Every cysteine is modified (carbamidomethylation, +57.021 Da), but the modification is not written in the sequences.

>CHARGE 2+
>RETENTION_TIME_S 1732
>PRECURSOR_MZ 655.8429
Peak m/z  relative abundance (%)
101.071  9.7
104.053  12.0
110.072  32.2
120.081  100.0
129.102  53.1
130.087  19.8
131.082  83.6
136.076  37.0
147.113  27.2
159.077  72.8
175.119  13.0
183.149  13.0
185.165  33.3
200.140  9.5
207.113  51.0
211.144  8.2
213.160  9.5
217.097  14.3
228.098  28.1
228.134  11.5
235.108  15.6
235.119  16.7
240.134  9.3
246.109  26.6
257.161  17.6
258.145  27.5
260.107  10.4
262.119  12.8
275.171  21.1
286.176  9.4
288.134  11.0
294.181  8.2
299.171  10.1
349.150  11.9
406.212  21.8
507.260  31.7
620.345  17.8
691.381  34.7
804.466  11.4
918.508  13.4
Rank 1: SASFNLALTMQK
Assignment confidence: 99%
Calculated monoisotopic mass: 1309.6700 Da
Mass error: +0.9 ppm
Bonds covered: 10 of 11
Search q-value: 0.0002
Residues whose order the peaks leave open: S1-A2
Peak annotations:
101.071,imm(Q)
104.053,imm(M)
120.081,imm(F)
129.102,y1-H2O
130.087,y1-NH3
131.082,a2
147.113,y1
159.077,b2
200.140,int. NL-CO
207.113,int. SF-CO
217.097,int. SF-H2O
228.098,b3-H2O
228.134,int. NL
235.108,int. SF
246.109,b3
257.161,y2-H2O
258.145,y2-NH3
260.107,int. MQ
262.119,int. FN
275.171,y2
286.176,int. ALT
299.171,int. NLA
349.150,int. SFN
406.212,y3
507.260,y4
620.345,y5
691.381,y6
804.466,y7
918.508,y8

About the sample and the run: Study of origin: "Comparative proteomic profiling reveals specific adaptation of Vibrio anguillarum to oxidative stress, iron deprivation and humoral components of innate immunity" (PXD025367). Sample conditions: organism: Vibrio anguillarum. Cleaved with trypsin. Fragmentation by HCD; spectra measured on Q Exactive.